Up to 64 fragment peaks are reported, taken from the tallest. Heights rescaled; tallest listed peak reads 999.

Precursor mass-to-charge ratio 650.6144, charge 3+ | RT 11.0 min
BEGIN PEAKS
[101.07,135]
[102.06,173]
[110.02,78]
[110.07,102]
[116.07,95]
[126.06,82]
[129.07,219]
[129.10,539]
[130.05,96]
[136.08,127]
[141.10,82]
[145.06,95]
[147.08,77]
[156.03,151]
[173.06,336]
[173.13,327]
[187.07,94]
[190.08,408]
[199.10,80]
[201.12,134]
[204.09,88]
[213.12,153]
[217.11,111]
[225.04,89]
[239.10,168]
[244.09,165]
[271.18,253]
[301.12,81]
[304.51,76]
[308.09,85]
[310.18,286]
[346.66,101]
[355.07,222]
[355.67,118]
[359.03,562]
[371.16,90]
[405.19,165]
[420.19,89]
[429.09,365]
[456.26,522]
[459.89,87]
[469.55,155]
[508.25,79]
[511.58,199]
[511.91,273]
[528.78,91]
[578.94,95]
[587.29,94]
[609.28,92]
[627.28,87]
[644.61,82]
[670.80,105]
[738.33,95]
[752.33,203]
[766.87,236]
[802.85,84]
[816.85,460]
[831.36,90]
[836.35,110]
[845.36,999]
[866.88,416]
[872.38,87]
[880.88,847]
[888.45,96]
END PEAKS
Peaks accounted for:
190.08,y(2) +NG
609.28,b(5)
355.67,b(6)²⁺ +T
420.19,b(7)²⁺ +E
627.28,b(10)²⁺ +EER
670.80,b(11)²⁺ +S
752.33,b(12)²⁺ +Y
816.85,b(13)²⁺ +E
845.36,b(14)²⁺ +G
880.88,b(15)²⁺ +A
173.06,y(2)-NH3
244.09,y(3)-NH3
301.12,y(4)-NH3
836.35,y(8)-NH3
346.66,b(6)-H2O²⁺
644.61,prec-H2O³⁺
102.06,imm E
110.07,imm H
136.08,imm Y
What it could be: {"RHGEETEEERSYEGANG": "very high"}
Calculated monoisotopic mass: 1948.8147 Da; Bond coverage: 9 of 16; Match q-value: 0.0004; Source protein: Secretogranin-1 (Chgb, P16014); Residues whose order the peaks leave open: R1-E5, E8-R10, N16-G17

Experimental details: The biological material was derived from Mus musculus. Sample details: material: brain; strain: C57BL/KS; genotype: Lepr db/+; health: lean control; time: age 15 weeks. Prep note: protease digestion skipped. Fragmentation: HCD.